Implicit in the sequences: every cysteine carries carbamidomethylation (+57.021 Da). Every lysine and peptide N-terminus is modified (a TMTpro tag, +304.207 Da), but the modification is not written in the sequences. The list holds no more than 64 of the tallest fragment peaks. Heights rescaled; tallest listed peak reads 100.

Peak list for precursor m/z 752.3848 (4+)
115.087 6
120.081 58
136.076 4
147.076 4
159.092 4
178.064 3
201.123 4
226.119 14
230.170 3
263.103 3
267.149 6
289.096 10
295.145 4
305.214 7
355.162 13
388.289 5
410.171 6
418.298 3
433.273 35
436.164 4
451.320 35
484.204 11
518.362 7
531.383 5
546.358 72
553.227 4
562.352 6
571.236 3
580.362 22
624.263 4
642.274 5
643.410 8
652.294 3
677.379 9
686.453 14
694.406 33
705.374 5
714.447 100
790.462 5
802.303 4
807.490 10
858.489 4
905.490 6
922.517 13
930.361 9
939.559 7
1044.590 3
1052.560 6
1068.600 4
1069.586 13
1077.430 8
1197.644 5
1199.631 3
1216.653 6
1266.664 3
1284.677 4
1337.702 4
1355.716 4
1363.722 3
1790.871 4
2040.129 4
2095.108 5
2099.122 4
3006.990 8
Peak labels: y1 +K = 451.320, y2 +E = 580.362, y3 +N = 694.406, y4 +L = 807.490, y5 +D = 922.517, y6 +F = 1069.586, y7 +F = 1216.653, y8 +F = 1363.722, b1 +Q = 433.273, b2 +I = 546.358, b3 +P = 643.410, b4 +A = 714.447, b6 +PQ = 939.559, b7 +E = 1068.600, b8 +E = 1197.644, b9 +S = 1284.677, b10 +A = 1355.716, b13 +CQF = 1790.871, y2-18 = 562.352, y3-17 = 677.379, y4-17 = 790.462, y5-17 = 905.490, y6-17 = 1052.560, y7-17 = 1199.631, b9-18 = 1266.664, b10-18 = 1337.702, a2 = 518.362, a4 = 686.453, internal-PQ = 226.119, internal-FD = 263.103, internal-FF-28 = 267.149, internal-CQ = 289.096, internal-FF = 295.145, internal-PQE = 355.162, internal-FFD = 410.171, internal-CQF = 436.164, internal-PQEE = 484.204, internal-PQEES = 571.236, internal-PQEESA = 642.274, internal-PAPQEE = 652.294, imm F = 120.081, intact tag = 305.214
Shortlist:
- QIPAPQEESACQFFFDLNEK: 99%
Chemical formula: C123[13C]14H206N28[15N]4O41S
Monoisotopic mass: 3005.5090 Da
Mass error: +0.4 ppm
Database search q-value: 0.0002
Source protein: CWF19-like protein 1 (Cwf19l1, A6JHE9)
Location: 278-297
Taxon: Rattus norvegicus

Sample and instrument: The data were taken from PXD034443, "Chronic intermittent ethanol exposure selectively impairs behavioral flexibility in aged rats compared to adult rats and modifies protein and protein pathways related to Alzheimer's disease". The material is from Rattus norvegicus. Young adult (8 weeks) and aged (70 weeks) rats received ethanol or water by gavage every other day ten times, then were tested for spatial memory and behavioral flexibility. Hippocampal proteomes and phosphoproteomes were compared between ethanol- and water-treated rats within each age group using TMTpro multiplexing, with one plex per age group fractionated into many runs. Conditions of this sample: material: hippocampus; time: aged (70 weeks old at start); tmt mix: ethanol gavage and water gavage rats; fraction: 23. Digestion protease: trypsin. Instrument for these spectra: Q Exactive HF.